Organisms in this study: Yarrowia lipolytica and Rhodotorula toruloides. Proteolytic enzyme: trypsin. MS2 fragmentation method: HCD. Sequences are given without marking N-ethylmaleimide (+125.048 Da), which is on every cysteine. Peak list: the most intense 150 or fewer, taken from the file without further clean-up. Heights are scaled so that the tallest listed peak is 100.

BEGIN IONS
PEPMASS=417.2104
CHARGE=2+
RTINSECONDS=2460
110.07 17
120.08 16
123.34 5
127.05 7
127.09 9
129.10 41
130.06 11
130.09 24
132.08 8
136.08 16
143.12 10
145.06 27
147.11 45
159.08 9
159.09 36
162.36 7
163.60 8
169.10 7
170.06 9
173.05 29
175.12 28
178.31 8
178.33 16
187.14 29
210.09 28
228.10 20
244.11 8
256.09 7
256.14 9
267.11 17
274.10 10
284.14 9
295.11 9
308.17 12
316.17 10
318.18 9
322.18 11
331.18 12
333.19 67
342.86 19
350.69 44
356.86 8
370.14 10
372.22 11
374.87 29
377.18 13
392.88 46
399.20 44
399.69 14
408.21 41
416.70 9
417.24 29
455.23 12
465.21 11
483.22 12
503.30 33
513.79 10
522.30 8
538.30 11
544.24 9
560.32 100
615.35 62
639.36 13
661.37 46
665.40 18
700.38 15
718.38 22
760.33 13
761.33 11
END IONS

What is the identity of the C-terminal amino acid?
Lysine [K].

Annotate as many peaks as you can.
129.10 is y1-H2O | 130.09 is y1-NH3 | 145.06 is a2 | 147.11 is y1 | 159.08 is internal GT | 159.09 is imm. W | 173.05 is b2 | 256.09 is b3-H2O | 274.10 is b3 | 316.17 is y2-NH3 | 322.18 is y6-H2O++ | 331.18 is y6++ | 333.19 is y2 | 350.69 is y7-H2O++ | 370.14 is b5-H2O | 408.21 is precursor-H2O++ | 483.22 is b6-H2O | 503.30 is y4 | 560.32 is y5 | 661.37 is y6 | 700.38 is y7-H2O | 718.38 is y7

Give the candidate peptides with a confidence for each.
{"DGTGGIWK": "99%"}